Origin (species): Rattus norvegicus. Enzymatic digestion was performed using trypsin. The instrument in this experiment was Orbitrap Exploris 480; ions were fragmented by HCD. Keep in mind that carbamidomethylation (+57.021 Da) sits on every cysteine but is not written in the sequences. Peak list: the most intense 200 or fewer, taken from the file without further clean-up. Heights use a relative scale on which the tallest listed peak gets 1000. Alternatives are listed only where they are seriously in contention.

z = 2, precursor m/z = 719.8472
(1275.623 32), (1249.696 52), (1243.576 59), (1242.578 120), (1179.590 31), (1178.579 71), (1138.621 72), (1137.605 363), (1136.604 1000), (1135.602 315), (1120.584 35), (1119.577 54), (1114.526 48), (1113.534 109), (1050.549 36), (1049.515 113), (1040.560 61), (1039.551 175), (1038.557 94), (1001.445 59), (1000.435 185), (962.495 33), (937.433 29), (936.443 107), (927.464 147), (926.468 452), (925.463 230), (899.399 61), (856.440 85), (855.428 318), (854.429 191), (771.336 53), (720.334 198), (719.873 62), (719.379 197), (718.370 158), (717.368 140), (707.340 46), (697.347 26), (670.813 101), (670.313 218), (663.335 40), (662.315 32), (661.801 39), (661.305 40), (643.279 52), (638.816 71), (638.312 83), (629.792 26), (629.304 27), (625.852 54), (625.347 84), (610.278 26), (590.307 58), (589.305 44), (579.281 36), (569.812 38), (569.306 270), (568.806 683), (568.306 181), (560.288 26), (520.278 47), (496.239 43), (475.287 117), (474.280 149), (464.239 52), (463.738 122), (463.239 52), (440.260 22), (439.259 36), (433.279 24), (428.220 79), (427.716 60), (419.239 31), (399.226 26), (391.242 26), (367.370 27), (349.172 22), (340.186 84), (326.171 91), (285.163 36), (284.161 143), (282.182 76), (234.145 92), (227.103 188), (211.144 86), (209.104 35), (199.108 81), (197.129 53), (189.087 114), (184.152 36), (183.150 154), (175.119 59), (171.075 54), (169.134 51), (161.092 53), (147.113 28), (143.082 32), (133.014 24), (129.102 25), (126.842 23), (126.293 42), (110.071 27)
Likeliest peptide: VPELTQQM(+15.99)FDSK - high, 99%
Modifications: oxidation on M8 | Molecular formula: C62H99N15O22S | Calculated monoisotopic mass: 1437.6810 Da | Precursor error: -0.8 ppm | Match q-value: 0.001 | Termini: one end was not made by the enzyme | Stretches of unproven order: none
What each peak is: y11^2+ = 670.313, y8 = 1000.435, y10 = 1242.578, y9 = 1113.534, y8-CH4SO = 936.443, y11^2+ M+1 = 670.813, y2 = 234.145, b3 = 326.171, y11-CH4SO^2+ = 638.312, y11-CH4SO^2+ M+1 = 638.816, y7 = 899.399, y8 M+1 = 1001.445, y10 M+1 = 1243.576, y6 = 771.336, b2 = 197.129, y5 = 643.279, a2 = 169.134, y6-CH4SO = 707.340, y4 = 496.239, y11-H2O^2+ = 661.305, y11-H2O^2+ M+1 = 661.801, b4 = 439.259, y5-CH4SO = 579.281, y11-CH4SO = 1275.623, y1 = 147.113, y1-H2O = 129.102, b4 M+1 = 440.260, y3 = 349.172